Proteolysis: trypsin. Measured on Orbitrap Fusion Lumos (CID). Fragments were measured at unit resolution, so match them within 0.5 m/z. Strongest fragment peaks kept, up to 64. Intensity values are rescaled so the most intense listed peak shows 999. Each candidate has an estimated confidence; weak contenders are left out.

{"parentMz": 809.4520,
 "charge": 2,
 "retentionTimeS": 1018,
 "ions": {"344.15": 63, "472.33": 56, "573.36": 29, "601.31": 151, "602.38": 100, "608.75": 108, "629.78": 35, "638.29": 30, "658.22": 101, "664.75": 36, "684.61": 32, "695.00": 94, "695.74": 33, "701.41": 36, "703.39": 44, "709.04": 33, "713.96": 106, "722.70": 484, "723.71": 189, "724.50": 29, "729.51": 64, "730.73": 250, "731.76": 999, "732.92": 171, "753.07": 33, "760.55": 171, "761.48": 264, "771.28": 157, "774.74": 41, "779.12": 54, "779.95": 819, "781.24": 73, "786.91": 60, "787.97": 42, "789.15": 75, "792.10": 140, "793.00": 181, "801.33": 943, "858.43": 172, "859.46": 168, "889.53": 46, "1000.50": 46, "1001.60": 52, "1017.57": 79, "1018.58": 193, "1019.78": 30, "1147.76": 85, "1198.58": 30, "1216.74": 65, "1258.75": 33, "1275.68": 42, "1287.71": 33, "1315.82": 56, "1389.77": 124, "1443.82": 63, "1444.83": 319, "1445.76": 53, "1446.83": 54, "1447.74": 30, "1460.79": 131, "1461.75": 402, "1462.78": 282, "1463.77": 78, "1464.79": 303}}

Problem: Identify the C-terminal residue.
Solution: Arginine, R.

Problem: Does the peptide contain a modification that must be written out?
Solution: Affirmative: a TMT 6/10/11-plex tag on the N-terminus and a TMT 6/10/11-plex tag on K6.

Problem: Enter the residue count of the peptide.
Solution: 9 amino acid residues.

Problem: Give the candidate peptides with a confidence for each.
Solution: [TMT6plex]-NQEQEK[TMT6plex]VER (confident)

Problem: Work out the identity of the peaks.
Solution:
| m/z | ion |
|---|---|
| 344.15 | b(1) |
| 472.33 | b(2) |
| 573.36 | a(3) |
| 601.31 | b(3) |
| 658.22 | b(7)^2 |
| 701.41 | a(4) |
| 722.70 | b(8)^2 |
| 729.51 | b(4) |
| 760.55 | y(4) |
| 801.33 | precursor-NH3^2 |
| 858.43 | b(5) |
| 889.53 | y(5) |
| 1000.50 | y(6)-NH3 |
| 1017.57 | y(6) |
| 1198.58 | b(6)-NH3 |
| 1443.82 | b(8) |